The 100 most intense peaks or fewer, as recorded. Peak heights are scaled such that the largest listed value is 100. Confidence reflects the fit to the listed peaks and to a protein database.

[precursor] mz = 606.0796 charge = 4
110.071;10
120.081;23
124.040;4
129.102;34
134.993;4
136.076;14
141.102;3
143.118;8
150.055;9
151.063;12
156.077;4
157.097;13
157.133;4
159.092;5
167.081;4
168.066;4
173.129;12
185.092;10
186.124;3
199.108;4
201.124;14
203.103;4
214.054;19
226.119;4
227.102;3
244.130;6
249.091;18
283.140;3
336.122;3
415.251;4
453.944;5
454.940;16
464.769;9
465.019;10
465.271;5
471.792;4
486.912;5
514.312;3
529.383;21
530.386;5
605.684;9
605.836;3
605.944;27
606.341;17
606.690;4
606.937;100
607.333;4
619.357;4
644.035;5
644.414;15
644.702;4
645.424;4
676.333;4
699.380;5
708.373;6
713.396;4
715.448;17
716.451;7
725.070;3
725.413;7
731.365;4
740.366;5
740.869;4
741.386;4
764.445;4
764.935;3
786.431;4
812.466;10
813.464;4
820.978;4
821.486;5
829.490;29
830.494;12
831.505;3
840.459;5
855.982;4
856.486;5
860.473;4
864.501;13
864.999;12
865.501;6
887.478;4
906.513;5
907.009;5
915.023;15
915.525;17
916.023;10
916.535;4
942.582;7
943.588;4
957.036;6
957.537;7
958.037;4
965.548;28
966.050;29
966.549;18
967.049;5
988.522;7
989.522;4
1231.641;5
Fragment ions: 529.383 (y4), 644.414 (y5), 715.448 (y6), 829.490 (y7), 415.251 (y7 2+), 942.582 (y8), 471.792 (y8 2+), 764.445 (y13 2+), 820.978 (y14 2+), 864.501 (y15 2+), 915.023 (y16 2+), 965.548 (y17 2+), 644.035 (y17 3+), 725.070 (y20 3+), 249.091 (b2), 336.122 (b3), 676.333 (b13 2+), 740.366 (b14 2+), 812.466 (y7-NH3), 855.982 (y15-NH3 2+), 906.513 (y16-NH3 2+), 957.036 (y17-NH3 2+), 185.092 (b2-CH4SO), 731.365 (b14-H2O 2+), 226.119 (int(SGV-H2O)), 244.130 (int(SGV)), 283.140 (int(PGQ)), 514.312 (int(LRFP)), 120.081 (immonium F), 530.386 (y4 isotope), 716.451 (y6 isotope), 740.869 (b14 2+ isotope), 813.464 (y7-NH3 isotope), 821.486 (y14 2+ isotope), 830.494 (y7 isotope), 856.486 (y15-NH3 2+ isotope), 864.999 (y15 2+ isotope), 865.501 (y15 2+ 2nd isotope), 907.009 (y16-NH3 2+ isotope), 915.525 (y16 2+ isotope), 916.023 (y16 2+ 2nd isotope), 943.588 (y8 isotope), 957.537 (y17-NH3 2+ isotope), 958.037 (y17-NH3 2+ 2nd isotope), 966.050 (y17 2+ isotope), 966.549 (y17 2+ 2nd isotope), 967.049 (y17 2+ 3rd isotope)
Call: TM(ox)SGVTTSLRFPGQLNADLRKL [99%]
Modified residues: oxidation on M2
Molecular formula: C104H177N31O33S
Monoisotopic mass: 2420.2846 Da
Intensity explained: 47%
Cleavages seen: 13 of 21
Observed mass: 2420.289 Da

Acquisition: Species listed for the study: Escherichia coli and Homo sapiens. Conditions of this sample: strain: A549; material: cells. Digestion protocol: none (no protease). Run on Orbitrap Exploris 480, fragmented with HCD.